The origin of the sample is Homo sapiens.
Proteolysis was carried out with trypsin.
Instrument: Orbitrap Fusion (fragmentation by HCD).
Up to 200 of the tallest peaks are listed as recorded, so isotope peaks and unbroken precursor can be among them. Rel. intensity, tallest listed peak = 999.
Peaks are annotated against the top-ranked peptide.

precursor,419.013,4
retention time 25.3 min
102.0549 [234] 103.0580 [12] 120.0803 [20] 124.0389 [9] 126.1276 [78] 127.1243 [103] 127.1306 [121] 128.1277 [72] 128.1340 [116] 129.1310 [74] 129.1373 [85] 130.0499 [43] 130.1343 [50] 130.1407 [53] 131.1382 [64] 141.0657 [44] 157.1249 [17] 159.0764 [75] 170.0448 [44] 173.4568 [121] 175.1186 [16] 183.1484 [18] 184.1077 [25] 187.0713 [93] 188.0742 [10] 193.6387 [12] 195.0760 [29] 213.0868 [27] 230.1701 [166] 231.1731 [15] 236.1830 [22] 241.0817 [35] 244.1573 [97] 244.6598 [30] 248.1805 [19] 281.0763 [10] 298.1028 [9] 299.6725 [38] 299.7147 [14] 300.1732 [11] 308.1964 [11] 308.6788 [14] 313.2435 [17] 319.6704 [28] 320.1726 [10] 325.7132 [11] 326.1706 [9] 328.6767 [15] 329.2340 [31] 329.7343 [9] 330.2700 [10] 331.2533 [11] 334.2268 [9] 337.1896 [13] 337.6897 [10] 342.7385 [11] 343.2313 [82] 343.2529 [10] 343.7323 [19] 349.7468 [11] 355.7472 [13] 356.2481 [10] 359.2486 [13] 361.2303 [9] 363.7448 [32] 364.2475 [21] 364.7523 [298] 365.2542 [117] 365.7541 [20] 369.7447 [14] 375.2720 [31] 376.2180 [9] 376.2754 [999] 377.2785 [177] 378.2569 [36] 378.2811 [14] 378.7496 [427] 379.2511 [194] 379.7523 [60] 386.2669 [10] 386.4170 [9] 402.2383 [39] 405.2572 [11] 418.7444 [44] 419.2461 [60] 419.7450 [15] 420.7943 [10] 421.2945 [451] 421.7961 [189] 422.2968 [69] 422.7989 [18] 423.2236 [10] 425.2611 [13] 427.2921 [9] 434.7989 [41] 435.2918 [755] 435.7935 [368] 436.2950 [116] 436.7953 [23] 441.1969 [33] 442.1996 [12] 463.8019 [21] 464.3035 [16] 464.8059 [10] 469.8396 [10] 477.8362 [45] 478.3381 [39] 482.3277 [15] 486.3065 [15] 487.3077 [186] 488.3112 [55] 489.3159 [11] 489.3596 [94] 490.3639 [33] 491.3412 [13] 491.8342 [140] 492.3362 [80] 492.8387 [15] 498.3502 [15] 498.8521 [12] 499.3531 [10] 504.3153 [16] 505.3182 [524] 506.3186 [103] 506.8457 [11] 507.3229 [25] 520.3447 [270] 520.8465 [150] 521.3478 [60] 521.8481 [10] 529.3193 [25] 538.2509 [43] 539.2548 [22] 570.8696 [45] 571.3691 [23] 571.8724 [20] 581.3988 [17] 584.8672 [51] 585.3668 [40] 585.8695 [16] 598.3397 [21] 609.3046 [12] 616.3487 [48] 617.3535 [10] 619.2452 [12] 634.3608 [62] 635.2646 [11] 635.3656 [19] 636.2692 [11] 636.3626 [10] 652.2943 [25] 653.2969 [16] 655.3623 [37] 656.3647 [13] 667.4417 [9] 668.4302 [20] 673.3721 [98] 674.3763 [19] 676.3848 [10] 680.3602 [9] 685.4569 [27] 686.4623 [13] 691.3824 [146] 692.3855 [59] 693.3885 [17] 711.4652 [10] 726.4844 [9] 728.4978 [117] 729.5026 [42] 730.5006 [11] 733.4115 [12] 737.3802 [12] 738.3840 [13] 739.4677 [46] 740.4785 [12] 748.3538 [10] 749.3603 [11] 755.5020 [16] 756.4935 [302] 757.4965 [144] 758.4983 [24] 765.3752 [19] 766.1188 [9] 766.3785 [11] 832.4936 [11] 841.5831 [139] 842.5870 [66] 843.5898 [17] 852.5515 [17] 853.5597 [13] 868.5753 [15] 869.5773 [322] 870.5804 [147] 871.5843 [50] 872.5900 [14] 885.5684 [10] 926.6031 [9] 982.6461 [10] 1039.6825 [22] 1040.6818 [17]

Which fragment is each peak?
102.0549 = immonium E, 103.0580 = immonium E iso1, 126.1276 = tag reporter, 127.1243 = tag reporter, 127.1306 = tag reporter, 128.1277 = tag reporter, 128.1340 = tag reporter, 129.1310 = tag reporter, 129.1373 = tag reporter, 130.1343 = tag reporter, 130.1407 = tag reporter, 131.1382 = tag reporter, 141.0657 = int. SA-H2O, 159.0764 = int. SA, 187.0713 = int. GE, 188.0742 = int. GE iso1, 193.6387 = b1++, 230.1701 = cleaved tag, 231.1731 = cleaved tag iso1, 244.1573 = y2-H2O++, 244.6598 = y2-H2O++ iso1, 299.7147 = b3++, 308.6788 = y3-H2O++, 334.2268 = b4-H2O++, 337.1896 = y4-H2O++, 337.6897 = y4-H2O++ iso1, 343.2313 = b4++, 343.7323 = b4++ iso1, 359.2486 = y1-NH3+, 369.7447 = b5-H2O++, 376.2754 = y1+, 377.2785 = y1+ iso1, 378.2811 = y1+ iso2, 378.7496 = b5++, 379.2511 = b5++ iso1, 379.7523 = b5++ iso2, 386.2669 = b1+, 435.2918 = b6++, 435.7935 = b6++ iso1, 436.2950 = b6++ iso2, 436.7953 = b6++ iso3, 482.3277 = b2-NH3+, 487.3077 = y2-H2O+, 488.3112 = y2-H2O+ iso1, 489.3159 = y2-H2O+ iso2, 491.8342 = b7++, 492.3362 = b7++ iso1, 492.8387 = b7++ iso2, 505.3182 = y2+, 506.3186 = y2+ iso1, 507.3229 = y2+ iso2, 520.3447 = b8++, 520.8465 = b8++ iso1, 521.3478 = b8++ iso2, 521.8481 = b8++ iso3, 581.3988 = b3-NH3+, 584.8672 = b9++, 585.3668 = b9++ iso1, 585.8695 = b9++ iso2, 616.3487 = y3-H2O+, 617.3535 = y3-H2O+ iso1, 634.3608 = y3+, 635.3656 = y3+ iso1, 667.4417 = b4-H2O+, 668.4302 = b4-NH3+, 673.3721 = y4-H2O+, 674.3763 = y4-H2O+ iso1, 685.4569 = b4+, 686.4623 = b4+ iso1, 691.3824 = y4+, 692.3855 = y4+ iso1, 693.3885 = y4+ iso2, 728.4978 = a5+, 729.5026 = a5+ iso1, 730.5006 = a5+ iso2, 739.4677 = b5-NH3+, 756.4935 = b5+, 757.4965 = b5+ iso1, 758.4983 = b5+ iso2, 841.5831 = a6+, 842.5870 = a6+ iso1, 843.5898 = a6+ iso2, 852.5515 = b6-NH3+, 853.5597 = b6-NH3+ iso1, 869.5773 = b6+, 870.5804 = b6+ iso1, 871.5843 = b6+ iso2, 872.5900 = b6+ iso3, 1039.6825 = b8+, 1040.6818 = b8+ iso1

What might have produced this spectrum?
[+229.1629]-RLVSALIGEEK[+229.1629]
Confidence: very strong, 99%

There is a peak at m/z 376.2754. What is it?
The signal at m/z 376.2754 corresponds to y1+, namely the last residue (K), charge 1+.

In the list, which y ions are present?
y1, y2, y3 and y4.

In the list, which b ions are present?
b1, b3, b4, b5, b6, b7, b8 and b9.